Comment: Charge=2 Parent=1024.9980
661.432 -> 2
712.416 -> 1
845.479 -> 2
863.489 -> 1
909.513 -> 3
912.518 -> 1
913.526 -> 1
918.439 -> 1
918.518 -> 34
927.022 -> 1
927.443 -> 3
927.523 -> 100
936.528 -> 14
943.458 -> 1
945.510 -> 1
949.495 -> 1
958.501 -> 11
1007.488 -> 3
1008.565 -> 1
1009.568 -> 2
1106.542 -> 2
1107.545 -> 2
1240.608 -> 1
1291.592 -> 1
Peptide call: (tmtpro)-RTVS(ph)DNS(ph)LSSSK(tmtpro)
Estimated confidence: 0.70
Not ruled out: (tmtpro)-RTVS(ph)DNSLSS(ph)SK(tmtpro) - 0.05; (tmtpro)-RTVS(ph)DNSLSSS(ph)K(tmtpro) - 0.05; (tmtpro)-RTVS(ph)DNSLS(ph)SSK(tmtpro) - 0.05
Organism: Mus musculus
Peak identities (best match):
m/z 845.48: b5-H3PO4
m/z 1107.55: y7 13C
m/z 1009.57: y7-H3PO4 13C
m/z 661.43: b3
m/z 1106.54: y7
m/z 943.46: b5
m/z 1008.57: y7-H3PO4
m/z 712.42: y4

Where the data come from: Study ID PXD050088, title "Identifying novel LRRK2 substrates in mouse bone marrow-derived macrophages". Organism: Mus musculus. Sample details: material: bone marrow-derived macrophages. Digestion of the proteins employed trypsin. Fragmentation: CID; instrument: Orbitrap Eclipse.